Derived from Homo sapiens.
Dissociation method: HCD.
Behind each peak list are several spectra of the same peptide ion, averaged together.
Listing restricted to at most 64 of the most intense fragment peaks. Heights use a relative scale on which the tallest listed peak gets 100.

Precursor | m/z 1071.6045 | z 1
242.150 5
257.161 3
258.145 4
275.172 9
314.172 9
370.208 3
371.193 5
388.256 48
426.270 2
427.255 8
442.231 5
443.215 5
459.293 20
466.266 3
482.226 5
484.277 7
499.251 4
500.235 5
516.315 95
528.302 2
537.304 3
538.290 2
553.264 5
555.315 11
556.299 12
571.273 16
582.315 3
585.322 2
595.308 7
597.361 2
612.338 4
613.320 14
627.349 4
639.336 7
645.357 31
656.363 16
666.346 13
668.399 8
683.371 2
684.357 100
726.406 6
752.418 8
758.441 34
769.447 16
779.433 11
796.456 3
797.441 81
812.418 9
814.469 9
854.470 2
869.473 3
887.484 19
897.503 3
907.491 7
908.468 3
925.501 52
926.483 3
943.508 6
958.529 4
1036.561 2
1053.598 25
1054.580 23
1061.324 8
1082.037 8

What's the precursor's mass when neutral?
From (m/z − 1.00728) × 1 we get 1070.597 Da.

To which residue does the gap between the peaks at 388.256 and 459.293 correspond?
Here the gap is 71.037, a match for alanine (A) with its residue mass of 71.037.

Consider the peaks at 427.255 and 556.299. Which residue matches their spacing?
Difference 129.044, in line with glutamate (E) (residue mass 129.043).

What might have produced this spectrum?
LAELEGALQK
Match confidence: 0.99

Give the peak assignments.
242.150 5 internal-LQ
257.161 3 y2-18
258.145 4 none
275.172 9 y2
314.172 9 b3
370.208 3 internal-GALQ
371.193 5 internal-LEGA
388.256 48 y3
426.270 2 none
427.255 8 b4
442.231 5 none
443.215 5 internal-AELE
459.293 20 y4
466.266 3 none
482.226 5 none
484.277 7 none
499.251 4 none
500.235 5 none
516.315 95 y5
528.302 2 a5
537.304 3 none
538.290 2 b5-18
553.264 5 none
555.315 11 none
556.299 12 b5
571.273 16 none
582.315 3 none
585.322 2 a6
595.308 7 b6-18
597.361 2 none
612.338 4 none
613.320 14 b6
627.349 4 y6-18
639.336 7 none
645.357 31 y6
656.363 16 a7
666.346 13 b7-18
668.399 8 none
683.371 2 none
684.357 100 b7
726.406 6 none
752.418 8 none
758.441 34 y7
769.447 16 a8
779.433 11 b8-18
796.456 3 none
797.441 81 b8
812.418 9 none
814.469 9 none
854.470 2 none
869.473 3 y8-18
887.484 19 y8
897.503 3 a9
907.491 7 b9-18
908.468 3 b9-17
925.501 52 b9
926.483 3 none
943.508 6 none
958.529 4 y9
1036.561 2 none
1053.598 25 parent-18
1054.580 23 parent-17
1061.324 8 none
1082.037 8 none

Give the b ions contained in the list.
b3, b4, b5, b6, b7, b8 and b9.

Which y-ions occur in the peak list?
y2, y3, y4, y5, y6, y7, y8 and y9.